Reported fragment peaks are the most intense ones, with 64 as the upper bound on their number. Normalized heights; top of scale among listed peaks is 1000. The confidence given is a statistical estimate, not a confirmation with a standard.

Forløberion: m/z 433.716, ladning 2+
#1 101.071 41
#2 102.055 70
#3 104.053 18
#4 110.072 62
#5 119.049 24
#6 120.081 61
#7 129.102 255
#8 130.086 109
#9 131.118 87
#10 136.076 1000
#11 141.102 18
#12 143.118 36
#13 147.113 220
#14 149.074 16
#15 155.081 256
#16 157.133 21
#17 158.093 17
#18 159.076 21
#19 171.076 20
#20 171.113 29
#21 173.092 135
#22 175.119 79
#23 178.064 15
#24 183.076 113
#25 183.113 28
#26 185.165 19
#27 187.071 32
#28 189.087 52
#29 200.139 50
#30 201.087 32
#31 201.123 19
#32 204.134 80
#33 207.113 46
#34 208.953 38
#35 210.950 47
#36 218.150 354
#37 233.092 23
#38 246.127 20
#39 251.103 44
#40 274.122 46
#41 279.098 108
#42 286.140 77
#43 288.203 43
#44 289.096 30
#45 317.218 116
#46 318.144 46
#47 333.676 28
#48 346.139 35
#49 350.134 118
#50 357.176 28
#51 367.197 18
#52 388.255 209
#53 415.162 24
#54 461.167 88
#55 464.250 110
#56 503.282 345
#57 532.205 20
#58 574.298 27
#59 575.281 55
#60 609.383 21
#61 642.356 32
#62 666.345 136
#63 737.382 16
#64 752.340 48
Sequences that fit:
1) EAYDAVAK (99%)
Elemental formula: C38H59N9O14 | Calculated monoisotopic mass: 865.4181 Da | Explained intensity: 71% | Source protein: C3H1-type domain-containing protein (Zc3h7a, Q3UBH9) | Protein positions: 141-148 | Taxon: Mus musculus | Order not fixed by the main ion series: none
Fragment ions: [(147.113, "y1 +K"), (218.150, "y2 +A"), (317.218, "y3 +V"), (388.255, "y4 +A"), (503.282, "y5 +D"), (666.345, "y6 +Y"), (333.676, "y6 2+"), (737.382, "y7 +A"), (201.087, "b2 +EA"), (129.102, "y1-H2O"), (130.086, "y1-NH3"), (200.139, "y2-H2O"), (201.123, "y2-NH3"), (183.076, "b2-H2O"), (346.139, "b3-H2O"), (461.167, "b4-H2O"), (532.205, "b5-H2O"), (102.055, "a1"), (173.092, "a2"), (143.118, "AV-CO internal"), (159.076, "DA-CO internal"), (171.113, "AV internal"), (187.071, "DA internal"), (251.103, "YD-CO internal"), (279.098, "YD internal"), (286.140, "DAV internal"), (350.134, "AYD internal"), (357.176, "DAVA internal"), (136.076, "immonium Y")]

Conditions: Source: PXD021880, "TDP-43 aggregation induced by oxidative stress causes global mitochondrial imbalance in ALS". Organism: Mus musculus. Protease used: trypsin. Spectra from Q Exactive HF. The peak lists were processed by MaxQuant, which moves fragments of known charge to their 1+ m/z.